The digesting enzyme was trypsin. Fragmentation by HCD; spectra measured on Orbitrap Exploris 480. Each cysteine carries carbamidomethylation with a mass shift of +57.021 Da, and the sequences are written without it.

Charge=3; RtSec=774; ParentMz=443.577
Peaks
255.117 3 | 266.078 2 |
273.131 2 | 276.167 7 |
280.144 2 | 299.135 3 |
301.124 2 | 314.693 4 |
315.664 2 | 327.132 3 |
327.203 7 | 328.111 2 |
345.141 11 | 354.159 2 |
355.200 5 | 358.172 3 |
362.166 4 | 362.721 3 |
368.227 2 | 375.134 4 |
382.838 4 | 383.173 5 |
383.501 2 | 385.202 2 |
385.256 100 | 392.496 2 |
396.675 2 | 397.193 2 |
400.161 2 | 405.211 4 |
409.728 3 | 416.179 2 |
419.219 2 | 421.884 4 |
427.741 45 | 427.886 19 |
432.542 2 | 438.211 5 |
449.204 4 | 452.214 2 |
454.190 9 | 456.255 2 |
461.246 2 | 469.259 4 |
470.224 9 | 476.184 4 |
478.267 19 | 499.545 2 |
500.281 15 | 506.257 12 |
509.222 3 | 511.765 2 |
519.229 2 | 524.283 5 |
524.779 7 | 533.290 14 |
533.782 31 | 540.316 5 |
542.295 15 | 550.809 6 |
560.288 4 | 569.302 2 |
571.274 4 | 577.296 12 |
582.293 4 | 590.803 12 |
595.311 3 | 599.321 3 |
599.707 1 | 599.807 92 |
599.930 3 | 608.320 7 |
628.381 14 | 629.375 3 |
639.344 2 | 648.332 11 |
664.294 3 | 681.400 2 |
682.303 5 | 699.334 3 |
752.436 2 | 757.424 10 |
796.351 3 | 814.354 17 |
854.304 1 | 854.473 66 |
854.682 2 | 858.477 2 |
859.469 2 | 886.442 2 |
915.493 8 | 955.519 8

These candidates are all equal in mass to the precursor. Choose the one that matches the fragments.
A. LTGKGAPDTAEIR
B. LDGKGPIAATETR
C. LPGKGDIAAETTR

Candidate B. The number of matched b and y ions is 1 for A, 11 for B and 7 for C.

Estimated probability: 0.99
Interpreted peaks: y2 (276.167) | y3 (405.211) | y4 (506.257) | y5 (577.296) | y6 (648.332) | y8 (858.477) | y9 (915.493) | y11^2+ (550.809) | y12^2+ (608.320) | b7 (681.400) | b8 (752.436) | y5-H2O^2+ (280.144) | y6-H2O^2+ (315.664) | y11-NH3^2+ (542.295) | y12-H2O^2+ (599.321) | y12-NH3^2+ (599.807) | b12-NH3^2+ (569.302) | int. DGKG (358.172)